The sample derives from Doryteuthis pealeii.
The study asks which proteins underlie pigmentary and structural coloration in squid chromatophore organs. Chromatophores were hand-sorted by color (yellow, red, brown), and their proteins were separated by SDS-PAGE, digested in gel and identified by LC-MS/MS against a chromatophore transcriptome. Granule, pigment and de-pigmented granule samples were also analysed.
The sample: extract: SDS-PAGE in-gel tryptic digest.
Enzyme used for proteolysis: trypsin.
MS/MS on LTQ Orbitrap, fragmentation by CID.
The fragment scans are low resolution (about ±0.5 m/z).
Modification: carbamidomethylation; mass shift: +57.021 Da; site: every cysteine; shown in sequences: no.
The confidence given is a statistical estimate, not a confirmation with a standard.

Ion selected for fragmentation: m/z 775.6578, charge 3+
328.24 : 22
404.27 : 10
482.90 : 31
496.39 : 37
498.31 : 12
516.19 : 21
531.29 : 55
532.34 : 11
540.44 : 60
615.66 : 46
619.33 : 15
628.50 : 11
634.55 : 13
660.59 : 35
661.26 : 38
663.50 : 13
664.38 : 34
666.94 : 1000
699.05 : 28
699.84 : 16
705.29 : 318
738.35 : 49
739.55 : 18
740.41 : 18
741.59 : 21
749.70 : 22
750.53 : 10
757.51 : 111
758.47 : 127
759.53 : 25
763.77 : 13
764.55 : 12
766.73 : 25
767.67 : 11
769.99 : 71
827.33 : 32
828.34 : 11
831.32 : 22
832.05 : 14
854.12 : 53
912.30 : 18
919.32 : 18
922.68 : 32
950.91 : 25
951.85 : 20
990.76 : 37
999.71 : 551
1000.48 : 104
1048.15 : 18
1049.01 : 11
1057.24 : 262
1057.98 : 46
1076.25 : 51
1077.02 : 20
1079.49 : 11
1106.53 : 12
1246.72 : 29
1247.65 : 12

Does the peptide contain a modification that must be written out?
No modification to report.

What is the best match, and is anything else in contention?
IVDPGHYFAMDDHYMENDR - 99%

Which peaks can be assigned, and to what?
664.38 = y5 | 827.33 = y6 | 482.90 = y7(2+) | 540.44 = y8(2+) | 854.12 = y13(2+) | 922.68 = y14(2+) | 950.91 = y15(2+) | 999.71 = y16(2+) | 666.94 = y16(3+) | 1057.24 = y17(2+) | 705.29 = y17(3+) | 328.24 = b3 | 1246.72 = b11 | 831.32 = b14(2+) | 1076.25 = b18(2+) | 516.19 = y4-NH3 | 769.99 = prec-H2O(3+) | 828.34 = y6+i | 1247.65 = b11+i

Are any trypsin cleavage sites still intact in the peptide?
No.

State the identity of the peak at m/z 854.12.
The ion observed at m/z 854.12 is y13(2+). It represents the last 13 residues (YFAMDDHYMENDR), charge 2+.

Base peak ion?
m/z 666.94: y16(3+), the last 16 residues (PGHYFAMDDHYMENDR), charge 3+.

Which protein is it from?
Reflectin-like protein B1 (D3UA45), residues 78 to 96.